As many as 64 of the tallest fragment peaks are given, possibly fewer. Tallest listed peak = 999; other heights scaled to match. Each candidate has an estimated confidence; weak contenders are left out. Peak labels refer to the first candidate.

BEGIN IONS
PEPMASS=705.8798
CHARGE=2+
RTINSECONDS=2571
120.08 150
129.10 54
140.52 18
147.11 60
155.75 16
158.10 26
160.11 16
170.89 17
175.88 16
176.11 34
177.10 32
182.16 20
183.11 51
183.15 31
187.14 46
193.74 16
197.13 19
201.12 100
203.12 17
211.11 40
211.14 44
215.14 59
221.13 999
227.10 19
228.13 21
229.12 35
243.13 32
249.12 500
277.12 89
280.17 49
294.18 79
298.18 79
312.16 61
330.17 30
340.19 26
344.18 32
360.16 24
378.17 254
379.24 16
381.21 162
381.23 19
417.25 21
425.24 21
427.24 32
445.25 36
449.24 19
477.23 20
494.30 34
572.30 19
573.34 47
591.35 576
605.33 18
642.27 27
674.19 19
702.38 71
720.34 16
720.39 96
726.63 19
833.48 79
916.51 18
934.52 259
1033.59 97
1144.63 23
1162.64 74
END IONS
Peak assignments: 147.11 = y1; 294.18 = y2; 381.21 = y3; 494.30 = y4; 591.35 = y5; 720.39 = y6; 833.48 = y7; 934.52 = y8; 1033.59 = y9; 1162.64 = y10; 249.12 = b2; 378.17 = b3; 477.23 = b4; 129.10 = y1-H2O; 573.34 = y5-H2O; 702.38 = y6-H2O; 916.51 = y8-H2O; 1144.63 = y10-H2O; 360.16 = b3-H2O; 221.13 = a2; 449.24 = a4; 183.11 = internal VT-H2O; 183.15 = internal PL-CO; 187.14 = internal TL-CO; 197.13 = internal TL-H2O; 201.12 = internal VT; 211.11 = internal EV-H2O; 211.14 = internal PL; 215.14 = internal TL; 227.10 = internal EP; 229.12 = internal EV; 243.13 = internal LE; 277.12 = internal FE; 280.17 = internal PLS-H2O; 298.18 = internal PLS; 312.16 = internal EVT-H2O; 330.17 = internal EVT; 340.19 = internal LEP; 344.18 = internal TLE; 445.25 = internal PLSF; 120.08 = immonium F
Top hit: TFEVTLEPLSFK
P(correct): 0.99
Formula: C67H103N13O20
Calculated mass: 1409.7442 Da
Precursor error: +0.6 ppm
Explained intensity: 91%
Cleavages seen: 10 of 11
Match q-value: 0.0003

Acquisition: Protease used: trypsin. MS instrument: Q Exactive.